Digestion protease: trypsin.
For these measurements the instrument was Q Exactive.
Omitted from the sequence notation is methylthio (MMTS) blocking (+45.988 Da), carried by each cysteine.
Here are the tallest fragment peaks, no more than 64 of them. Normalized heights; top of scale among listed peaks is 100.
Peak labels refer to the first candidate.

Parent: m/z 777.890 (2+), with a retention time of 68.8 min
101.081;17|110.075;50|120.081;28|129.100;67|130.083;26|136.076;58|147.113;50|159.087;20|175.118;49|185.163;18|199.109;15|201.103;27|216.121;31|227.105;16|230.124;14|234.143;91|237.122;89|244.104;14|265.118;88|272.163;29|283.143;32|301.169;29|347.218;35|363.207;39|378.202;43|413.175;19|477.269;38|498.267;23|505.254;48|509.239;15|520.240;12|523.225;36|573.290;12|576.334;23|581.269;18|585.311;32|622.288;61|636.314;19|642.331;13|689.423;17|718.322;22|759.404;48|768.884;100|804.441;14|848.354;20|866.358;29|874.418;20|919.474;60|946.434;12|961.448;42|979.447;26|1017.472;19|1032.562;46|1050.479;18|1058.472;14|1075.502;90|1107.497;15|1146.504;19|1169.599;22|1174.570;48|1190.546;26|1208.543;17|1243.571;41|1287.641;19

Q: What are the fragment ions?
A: 147.113 y1; 234.143 y2; 523.225 b5; 576.334 y6; 585.311 y11^2+; 636.314 b6; 642.331 y12^2+; 689.423 y7; 768.884 parent-H2O^2+; 804.441 y8; 848.354 b8-H2O; 866.358 b8; 919.474 y9; 961.448 b9-H2O; 979.447 b9; 1032.562 y10; 1050.479 b10; 1107.497 b11; 1169.599 y11; 1190.546 b12-H2O; 1208.543 b12

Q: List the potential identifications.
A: EAANHIDDIAGTLSK
Assignment confidence: 99%
Alternative assignments: none